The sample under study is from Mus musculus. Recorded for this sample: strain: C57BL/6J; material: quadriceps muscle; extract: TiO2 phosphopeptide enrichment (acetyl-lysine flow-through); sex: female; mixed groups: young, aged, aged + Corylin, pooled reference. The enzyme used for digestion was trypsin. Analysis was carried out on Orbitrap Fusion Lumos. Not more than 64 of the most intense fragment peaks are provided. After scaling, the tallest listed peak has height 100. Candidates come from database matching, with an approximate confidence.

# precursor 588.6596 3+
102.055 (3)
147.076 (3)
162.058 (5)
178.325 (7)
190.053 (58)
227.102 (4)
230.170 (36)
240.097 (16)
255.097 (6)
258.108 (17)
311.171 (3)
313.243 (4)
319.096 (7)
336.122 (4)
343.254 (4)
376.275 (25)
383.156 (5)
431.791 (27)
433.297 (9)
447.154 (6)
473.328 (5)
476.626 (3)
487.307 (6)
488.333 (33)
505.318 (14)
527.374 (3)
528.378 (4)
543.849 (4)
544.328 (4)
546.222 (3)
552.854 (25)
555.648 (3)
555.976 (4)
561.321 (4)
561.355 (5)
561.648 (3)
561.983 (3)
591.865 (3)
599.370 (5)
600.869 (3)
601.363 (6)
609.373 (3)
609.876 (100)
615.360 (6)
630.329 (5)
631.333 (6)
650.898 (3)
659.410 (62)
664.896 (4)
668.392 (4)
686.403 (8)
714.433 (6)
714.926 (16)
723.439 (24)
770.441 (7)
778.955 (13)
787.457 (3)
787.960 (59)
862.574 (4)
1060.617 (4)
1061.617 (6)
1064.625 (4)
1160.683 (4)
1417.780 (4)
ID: [+42.0106]-M[+15.9949]EQVNELK[+229.1629]EK[+229.1629] [almost certain, 99%]
Modifications: acetylation on the N-terminus, oxidation on M1, a TMT 6/10/11-plex tag on K8 and a TMT 6/10/11-plex tag on K10; Elemental formula: C70[13C]8H132N16[15N]2O25S; Calculated mass: 1762.9541 Da; Precursor error: +1.6 ppm; Matched intensity: 80%; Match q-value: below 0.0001; Source protein: Stress-induced-phosphoprotein 1 (Stip1, Q60864); Protein's organism: Mus musculus; Order not shown by the fragments: none
Peak labels:
376.275  y1
505.318  y2
862.574  y3
431.791  y3++
488.333  y4++
552.854  y5++
609.876  y6++
659.410  y7++
723.439  y8++
787.960  y9++
190.053  b1
319.096  b2
447.154  b3
546.222  b4
630.329  b8++
487.307  y2-H2O
543.849  y5-H2O++
600.869  y6-H2O++
601.363  y6-NH3++
650.898  y7-NH3++
714.433  y8-H2O++
714.926  y8-NH3++
778.955  y9-H2O++
255.097  b2-CH4SO
383.156  b3-CH4SO
162.058  a1
240.097  int EQ-H2O
258.108  int EQ
102.055  E immonium
230.170  intact tag